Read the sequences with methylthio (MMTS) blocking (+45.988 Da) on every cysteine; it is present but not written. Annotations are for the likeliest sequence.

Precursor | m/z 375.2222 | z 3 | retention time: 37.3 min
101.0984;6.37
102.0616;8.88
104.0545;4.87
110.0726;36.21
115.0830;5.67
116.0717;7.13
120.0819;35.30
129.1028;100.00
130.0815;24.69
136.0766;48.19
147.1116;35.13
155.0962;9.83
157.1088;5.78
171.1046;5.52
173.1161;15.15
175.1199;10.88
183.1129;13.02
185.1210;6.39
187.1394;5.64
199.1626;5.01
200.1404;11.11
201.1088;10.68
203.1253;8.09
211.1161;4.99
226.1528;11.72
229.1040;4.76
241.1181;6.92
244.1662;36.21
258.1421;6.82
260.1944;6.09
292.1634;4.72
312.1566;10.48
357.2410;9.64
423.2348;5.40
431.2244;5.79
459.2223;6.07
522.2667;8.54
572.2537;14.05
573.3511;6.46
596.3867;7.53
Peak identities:
120.08: Imm-F
129.10: y1-H2O
136.08: Imm-Y
147.11: y1
226.15: y2-H2O
241.12: b2-NH3
244.17: y2
258.14: b2
312.16: b3-NH3
459.22: b4-NH3
Interpretation: KEAFYKLPK
Estimated confidence: fairly high
Runners-up: none found
Formula: C55H86N12O13; Calculated mass: 1122.6437 Da; Precursor mass error: +0.9 ppm; Source protein: HP domain-containing protein (KY290_023302, A0ABQ7V6X6); Position in protein: 927-935; Protein's organism: Solanum tuberosum; Observed mass: 1122.645 Da; Stretches of unproven order: K1-E2, A3-L7

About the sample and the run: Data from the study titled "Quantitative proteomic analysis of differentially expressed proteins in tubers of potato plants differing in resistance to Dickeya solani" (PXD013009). Sample source (organism): Solanum tuberosum. The sample: material: tuber tissue. Cleavage enzyme: trypsin. Data were collected on Q Exactive.